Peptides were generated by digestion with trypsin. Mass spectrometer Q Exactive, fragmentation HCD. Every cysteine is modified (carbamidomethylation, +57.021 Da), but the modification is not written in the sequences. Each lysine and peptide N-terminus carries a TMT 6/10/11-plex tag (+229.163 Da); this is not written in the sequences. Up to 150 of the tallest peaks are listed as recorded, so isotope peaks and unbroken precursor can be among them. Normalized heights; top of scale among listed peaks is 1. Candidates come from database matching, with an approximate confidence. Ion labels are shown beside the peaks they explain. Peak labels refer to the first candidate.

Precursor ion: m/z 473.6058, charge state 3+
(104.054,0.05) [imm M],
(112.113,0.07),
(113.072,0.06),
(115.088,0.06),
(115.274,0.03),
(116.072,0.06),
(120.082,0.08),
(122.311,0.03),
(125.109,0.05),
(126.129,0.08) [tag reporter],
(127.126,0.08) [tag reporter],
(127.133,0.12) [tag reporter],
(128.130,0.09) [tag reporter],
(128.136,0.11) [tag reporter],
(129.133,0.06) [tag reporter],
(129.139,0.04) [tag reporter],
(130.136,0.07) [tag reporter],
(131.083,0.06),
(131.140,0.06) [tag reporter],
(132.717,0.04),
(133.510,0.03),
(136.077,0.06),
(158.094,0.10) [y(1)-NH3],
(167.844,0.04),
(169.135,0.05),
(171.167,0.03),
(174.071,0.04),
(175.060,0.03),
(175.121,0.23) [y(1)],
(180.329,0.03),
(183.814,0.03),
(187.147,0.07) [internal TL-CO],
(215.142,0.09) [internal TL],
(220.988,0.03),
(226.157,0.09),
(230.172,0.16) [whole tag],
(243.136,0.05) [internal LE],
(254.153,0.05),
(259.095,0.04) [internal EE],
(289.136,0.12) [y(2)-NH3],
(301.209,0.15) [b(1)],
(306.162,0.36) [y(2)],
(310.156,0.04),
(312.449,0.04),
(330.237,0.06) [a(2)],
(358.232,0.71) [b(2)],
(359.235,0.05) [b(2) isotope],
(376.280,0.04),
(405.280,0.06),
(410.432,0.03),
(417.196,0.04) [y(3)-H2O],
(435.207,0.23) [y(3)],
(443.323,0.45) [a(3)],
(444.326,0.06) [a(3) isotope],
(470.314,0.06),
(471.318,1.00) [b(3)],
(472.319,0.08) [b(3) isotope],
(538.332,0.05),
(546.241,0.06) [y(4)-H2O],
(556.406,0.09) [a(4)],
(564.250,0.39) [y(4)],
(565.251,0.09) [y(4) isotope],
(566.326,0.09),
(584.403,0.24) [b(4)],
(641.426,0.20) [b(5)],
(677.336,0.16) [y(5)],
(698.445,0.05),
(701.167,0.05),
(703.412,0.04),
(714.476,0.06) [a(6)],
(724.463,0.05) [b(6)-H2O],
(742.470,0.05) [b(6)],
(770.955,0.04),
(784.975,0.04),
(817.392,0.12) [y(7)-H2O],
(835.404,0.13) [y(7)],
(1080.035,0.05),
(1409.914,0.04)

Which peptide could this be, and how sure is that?
AGLLGTLEEMR [almost certain]